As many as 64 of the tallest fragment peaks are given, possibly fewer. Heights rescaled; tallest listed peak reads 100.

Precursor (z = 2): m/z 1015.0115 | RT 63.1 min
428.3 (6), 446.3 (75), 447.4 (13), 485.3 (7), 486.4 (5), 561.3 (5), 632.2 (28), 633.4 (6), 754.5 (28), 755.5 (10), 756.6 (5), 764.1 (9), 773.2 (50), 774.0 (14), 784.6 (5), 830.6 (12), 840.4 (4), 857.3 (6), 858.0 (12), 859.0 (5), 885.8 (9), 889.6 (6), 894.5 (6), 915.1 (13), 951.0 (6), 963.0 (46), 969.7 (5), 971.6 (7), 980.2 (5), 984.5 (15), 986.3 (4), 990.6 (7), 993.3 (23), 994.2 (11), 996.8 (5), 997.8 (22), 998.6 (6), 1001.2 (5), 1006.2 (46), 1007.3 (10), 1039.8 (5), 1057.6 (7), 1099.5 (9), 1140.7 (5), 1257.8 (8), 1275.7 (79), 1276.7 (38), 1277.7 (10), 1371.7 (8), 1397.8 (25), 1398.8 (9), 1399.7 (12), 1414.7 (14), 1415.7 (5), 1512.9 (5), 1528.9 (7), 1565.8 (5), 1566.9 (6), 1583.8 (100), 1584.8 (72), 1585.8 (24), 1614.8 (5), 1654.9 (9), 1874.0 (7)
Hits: {"[+57.0215]-AINEIRPGMTGAEADAISR": "more likely than not, 80%"}
Matched peaks: y4-H2O 428.3, y4 446.3, y4 isotope 447.4, b4 485.3, y6 632.2, y6 isotope 633.4, b6 754.5, b6 isotope 755.5, y15-H2O 2+ 764.1, y15 2+ 773.2, y17-H2O 2+ 885.8, y9 889.6, y17 2+ 894.5, y18 2+ 951.0, y10 990.6, precursor-H2O 2+ 1006.2, b10 1140.7, y13-H2O 1257.8, y13 1275.7, y13 isotope 1276.7, b13 1397.8, b13 isotope 1398.8, y14-NH3 1414.7, y14-NH3 isotope 1415.7, b15-H2O 1565.8, b15-NH3 1566.9, b15 1583.8, b15 isotope 1584.8, b16 1654.9

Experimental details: Sample species: Staphylococcus aureus subsp. aureus str. Newman. The proteins were cleaved with trypsin. Ion dissociation was performed by CID. Fragments were measured at unit resolution, so match them within 0.5 m/z.